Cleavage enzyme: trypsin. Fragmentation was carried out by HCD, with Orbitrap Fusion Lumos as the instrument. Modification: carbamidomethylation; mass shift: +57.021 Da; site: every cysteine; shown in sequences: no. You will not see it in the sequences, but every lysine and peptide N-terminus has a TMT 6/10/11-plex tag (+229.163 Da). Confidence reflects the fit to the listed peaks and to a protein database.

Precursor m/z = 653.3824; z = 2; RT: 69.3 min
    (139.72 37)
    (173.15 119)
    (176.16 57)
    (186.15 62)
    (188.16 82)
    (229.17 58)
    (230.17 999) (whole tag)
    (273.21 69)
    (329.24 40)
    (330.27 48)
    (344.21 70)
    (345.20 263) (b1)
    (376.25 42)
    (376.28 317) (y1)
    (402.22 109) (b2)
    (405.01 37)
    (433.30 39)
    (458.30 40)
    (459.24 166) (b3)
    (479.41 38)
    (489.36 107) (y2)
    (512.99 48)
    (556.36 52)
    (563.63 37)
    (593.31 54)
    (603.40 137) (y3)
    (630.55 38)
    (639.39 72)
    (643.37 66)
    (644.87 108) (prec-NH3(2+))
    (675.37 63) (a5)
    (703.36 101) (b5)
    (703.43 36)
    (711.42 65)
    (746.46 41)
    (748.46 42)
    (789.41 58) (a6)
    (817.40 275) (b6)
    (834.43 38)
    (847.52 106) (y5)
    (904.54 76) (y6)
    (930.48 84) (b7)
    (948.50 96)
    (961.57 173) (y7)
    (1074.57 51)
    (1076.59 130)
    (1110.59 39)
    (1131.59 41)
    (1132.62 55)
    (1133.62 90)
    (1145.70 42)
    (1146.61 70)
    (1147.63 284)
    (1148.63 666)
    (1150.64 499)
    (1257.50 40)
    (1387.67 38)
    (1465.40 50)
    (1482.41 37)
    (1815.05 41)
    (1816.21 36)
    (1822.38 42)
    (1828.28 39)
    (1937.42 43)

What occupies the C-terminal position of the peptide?
Lysine, symbol K.

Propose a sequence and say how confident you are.
DGGPFNLK
Match probability: 0.99

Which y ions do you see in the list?
y1, y2, y3, y5, y6 and y7.

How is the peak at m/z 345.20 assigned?
m/z 345.20 is identified as b1, representing the first residue (D), charge 1+.

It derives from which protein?
ADP-ribosylglycohydrolase-like (Synpcc7942_1562, Q31MX7), residues 43 to 50.

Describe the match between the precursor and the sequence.
The mass error is +0.6 ppm, as the calculated m/z is 653.3820.